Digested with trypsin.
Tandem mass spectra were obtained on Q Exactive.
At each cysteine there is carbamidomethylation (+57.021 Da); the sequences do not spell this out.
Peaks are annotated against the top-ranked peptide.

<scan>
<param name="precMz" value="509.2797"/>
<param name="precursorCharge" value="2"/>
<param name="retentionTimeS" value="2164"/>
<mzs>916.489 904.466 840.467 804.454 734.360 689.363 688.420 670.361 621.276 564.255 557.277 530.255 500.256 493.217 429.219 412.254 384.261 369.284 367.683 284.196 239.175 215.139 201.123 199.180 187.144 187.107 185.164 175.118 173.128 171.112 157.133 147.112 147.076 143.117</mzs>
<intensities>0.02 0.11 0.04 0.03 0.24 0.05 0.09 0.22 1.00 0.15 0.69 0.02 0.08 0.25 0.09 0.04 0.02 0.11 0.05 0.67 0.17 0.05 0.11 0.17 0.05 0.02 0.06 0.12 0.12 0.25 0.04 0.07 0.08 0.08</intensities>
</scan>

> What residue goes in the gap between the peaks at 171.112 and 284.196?
The step is 113.084; leucine or isoleucine (L/I) has residue mass 113.084 and matches it.

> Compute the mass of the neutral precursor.
Taking the proton mass 1.00728 off the m/z and then multiplying by 2 gives 1016.545 Da.

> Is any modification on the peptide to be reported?
Yes - oxidation on M9.

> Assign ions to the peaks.
y1 (175.118) | y5 (493.217) | y6 (564.255) | y7 (621.276) | y8 (734.360) | y8++ (367.683) | y10 (904.466) | b2 (171.112) | b3 (284.196) | y5-CH4SO (429.219) | y6-CH4SO (500.256) | y7-CH4SO (557.277) | y8-CH4SO (670.361) | y10-CH4SO (840.467) | a2 (143.117)

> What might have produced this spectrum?
1) IGLIGAGGM(+15.99)GR (0.99)